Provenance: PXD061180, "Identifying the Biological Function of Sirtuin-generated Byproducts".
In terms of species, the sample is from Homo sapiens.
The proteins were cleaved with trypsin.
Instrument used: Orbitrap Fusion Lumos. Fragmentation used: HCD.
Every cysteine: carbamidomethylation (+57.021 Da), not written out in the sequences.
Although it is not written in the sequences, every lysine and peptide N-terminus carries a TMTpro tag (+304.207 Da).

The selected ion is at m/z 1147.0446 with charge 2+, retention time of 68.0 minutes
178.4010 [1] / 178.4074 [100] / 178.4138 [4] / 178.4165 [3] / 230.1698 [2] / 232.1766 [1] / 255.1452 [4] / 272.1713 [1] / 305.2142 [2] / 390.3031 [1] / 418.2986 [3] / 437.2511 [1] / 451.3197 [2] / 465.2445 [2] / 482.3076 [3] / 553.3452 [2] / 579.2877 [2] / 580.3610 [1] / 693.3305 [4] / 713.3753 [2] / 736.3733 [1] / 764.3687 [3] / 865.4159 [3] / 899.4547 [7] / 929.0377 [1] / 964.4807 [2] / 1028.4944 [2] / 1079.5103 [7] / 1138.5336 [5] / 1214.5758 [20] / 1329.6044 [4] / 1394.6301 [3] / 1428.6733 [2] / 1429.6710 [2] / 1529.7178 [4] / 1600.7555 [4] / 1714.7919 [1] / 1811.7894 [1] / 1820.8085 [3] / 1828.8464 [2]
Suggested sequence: CNNATVDWEWCAPLPR
Conf.: 99%
Modified residues: only the fixed ones
Elemental formula: C94[13C]7H150N26[15N]2O29S2
Calculated mass: 2292.0740 Da
Explained intensity: 44%
Bond coverage: 13 of 15
Protein match: Kelch repeat and BTB domain-containing protein 4 (KBTBD4, Q9NVX7)
Location: 317-332
Species: Homo sapiens
Peak assignments: y2-NH3 = 255.1452; y2 = 272.1713; cleaved tag = 305.2142; a1 = 437.2511; b1 = 465.2445; y4 = 482.3076; y5 = 553.3452; b2 = 579.2877; b3 = 693.3305; y6 = 713.3753; a4 = 736.3733; b4 = 764.3687; b5 = 865.4159; y7 = 899.4547; b6 = 964.4807; y8 = 1028.4944; b7 = 1079.5103; precursor-NH3++ = 1138.5336; y9 = 1214.5758; y10 = 1329.6044; b9 = 1394.6301; y11 = 1428.6733; y11 isotope = 1429.6710; y12 = 1529.7178; y13 = 1600.7555; y14 = 1714.7919; b12 = 1811.7894; y15 = 1828.8464